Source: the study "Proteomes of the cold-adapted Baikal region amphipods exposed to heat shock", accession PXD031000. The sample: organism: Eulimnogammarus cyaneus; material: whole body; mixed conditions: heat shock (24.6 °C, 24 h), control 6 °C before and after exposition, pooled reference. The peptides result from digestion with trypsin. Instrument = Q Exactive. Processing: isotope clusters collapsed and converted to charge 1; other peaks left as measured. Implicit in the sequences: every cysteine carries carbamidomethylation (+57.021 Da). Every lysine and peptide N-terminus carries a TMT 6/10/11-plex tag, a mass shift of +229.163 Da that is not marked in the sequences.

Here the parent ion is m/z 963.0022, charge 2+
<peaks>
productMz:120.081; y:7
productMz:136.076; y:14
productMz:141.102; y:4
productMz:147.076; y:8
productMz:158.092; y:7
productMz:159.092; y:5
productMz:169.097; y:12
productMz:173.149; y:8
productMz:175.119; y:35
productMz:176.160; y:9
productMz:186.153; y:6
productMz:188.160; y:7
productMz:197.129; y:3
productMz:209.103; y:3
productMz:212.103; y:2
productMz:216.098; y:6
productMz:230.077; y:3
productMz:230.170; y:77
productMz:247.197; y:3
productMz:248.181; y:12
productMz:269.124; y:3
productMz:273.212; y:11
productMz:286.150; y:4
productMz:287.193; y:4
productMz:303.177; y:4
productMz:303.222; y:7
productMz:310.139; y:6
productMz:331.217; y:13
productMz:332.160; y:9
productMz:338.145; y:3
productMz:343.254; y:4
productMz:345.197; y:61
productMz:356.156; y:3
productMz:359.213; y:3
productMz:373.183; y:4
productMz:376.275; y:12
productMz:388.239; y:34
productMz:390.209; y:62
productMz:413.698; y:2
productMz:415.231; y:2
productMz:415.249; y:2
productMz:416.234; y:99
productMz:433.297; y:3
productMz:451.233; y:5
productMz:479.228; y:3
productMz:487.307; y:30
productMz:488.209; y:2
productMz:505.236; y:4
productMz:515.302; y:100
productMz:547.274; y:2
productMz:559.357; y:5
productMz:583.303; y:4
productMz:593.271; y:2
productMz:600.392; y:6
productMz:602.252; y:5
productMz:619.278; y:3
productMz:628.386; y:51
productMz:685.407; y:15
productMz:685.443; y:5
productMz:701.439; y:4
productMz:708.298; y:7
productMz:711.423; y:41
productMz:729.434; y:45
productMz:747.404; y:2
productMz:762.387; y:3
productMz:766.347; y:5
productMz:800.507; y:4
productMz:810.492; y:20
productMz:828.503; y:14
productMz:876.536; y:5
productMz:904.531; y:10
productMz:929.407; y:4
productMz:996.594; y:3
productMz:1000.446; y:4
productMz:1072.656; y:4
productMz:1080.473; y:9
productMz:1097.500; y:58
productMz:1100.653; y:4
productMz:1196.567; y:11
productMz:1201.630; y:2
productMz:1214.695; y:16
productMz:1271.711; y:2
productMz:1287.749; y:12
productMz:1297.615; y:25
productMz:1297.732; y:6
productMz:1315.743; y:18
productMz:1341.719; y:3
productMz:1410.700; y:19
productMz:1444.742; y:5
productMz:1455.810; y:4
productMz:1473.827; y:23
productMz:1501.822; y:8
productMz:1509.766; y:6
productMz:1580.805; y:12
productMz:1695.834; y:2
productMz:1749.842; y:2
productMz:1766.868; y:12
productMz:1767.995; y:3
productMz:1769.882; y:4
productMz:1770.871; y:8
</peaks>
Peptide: DAVITVPAYFNDSQR
Match probability: 99%
Elemental formula: C83[13C]4H134N21[15N]O27 | Monoisotopic mass: 1923.9893 Da | Mass error: +0.3 ppm | Matched intensity: 74% | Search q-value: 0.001 | Measured neutral mass: 1923.990 Da
Peak identities:
175.119	y1
303.177	y2
390.209	y3
505.236	y4
619.278	y5
766.347	y6
929.407	y7
1000.446	y8
1097.500	y9
1196.567	y10
1297.615	y11
1410.700	y12
1509.766	y13
1580.805	y14
345.197	b1
416.234	b2
515.302	b3
628.386	b4
729.434	b5
828.503	b6
996.594	b8
158.092	y1-NH3
286.150	y2-NH3
373.183	y3-NH3
488.209	y4-NH3
602.252	y5-NH3
1080.473	y9-NH3
711.423	b5-H2O
810.492	b6-H2O
388.239	a2
487.307	a3
600.392	a4
701.439	a5
800.507	a6
141.102	internal PA-CO
169.097	internal PA
197.129	internal VP
216.098	internal SQ
230.077	internal ND
332.160	internal PAY
479.228	internal PAYF
593.271	internal PAYFN
708.298	internal PAYFND
120.081	F immonium
136.076	Y immonium
230.170	intact tag